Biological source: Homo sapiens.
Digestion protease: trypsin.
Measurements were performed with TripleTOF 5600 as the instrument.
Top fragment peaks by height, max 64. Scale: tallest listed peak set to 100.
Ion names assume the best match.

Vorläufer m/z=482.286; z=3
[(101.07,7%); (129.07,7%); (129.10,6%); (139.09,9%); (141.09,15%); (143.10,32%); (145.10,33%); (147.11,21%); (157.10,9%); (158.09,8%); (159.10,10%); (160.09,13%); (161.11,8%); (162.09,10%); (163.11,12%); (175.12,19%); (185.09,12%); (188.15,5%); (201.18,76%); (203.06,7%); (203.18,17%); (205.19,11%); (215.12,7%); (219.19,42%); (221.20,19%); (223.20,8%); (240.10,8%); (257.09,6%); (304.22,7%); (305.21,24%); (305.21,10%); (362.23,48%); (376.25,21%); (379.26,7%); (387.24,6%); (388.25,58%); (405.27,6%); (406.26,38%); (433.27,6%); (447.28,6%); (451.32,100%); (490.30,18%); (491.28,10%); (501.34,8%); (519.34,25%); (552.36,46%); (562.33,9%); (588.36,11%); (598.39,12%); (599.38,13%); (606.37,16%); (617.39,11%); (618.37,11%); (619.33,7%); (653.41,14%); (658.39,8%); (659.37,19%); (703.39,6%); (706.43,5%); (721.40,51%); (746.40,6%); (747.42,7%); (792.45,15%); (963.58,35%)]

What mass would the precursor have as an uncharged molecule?
Taking the proton mass 1.00728 off the m/z and then multiplying by 3 gives 1443.836 Da.

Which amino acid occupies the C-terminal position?
It is lysine (K).

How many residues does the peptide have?
8 residues.

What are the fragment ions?
451.32 y(1) +K[+304.2054] | 552.36 y(2) +T | 653.41 y(3) +T | 406.26 b(1) +[+304.2054]-T | 519.34 b(2) +L | 606.37 b(3) +S | 721.40 b(4) +D | 792.45 b(5) +A | 706.43 y(4)-H2O | 501.34 b(2)-H2O | 588.36 b(3)-H2O | 703.39 b(4)-H2O | 305.21 tag ion

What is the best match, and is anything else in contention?
[+304.2054]-TLSDATTK[+304.2054], probability 99%

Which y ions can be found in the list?
y1, y2 and y3.

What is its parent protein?
CYFIP-related Rac1 interactor B (CYRIB, Q9NUQ9), residues 200 to 207.

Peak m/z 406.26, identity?
m/z 406.26 is identified as b(1), representing the first residue (T), charge 1+.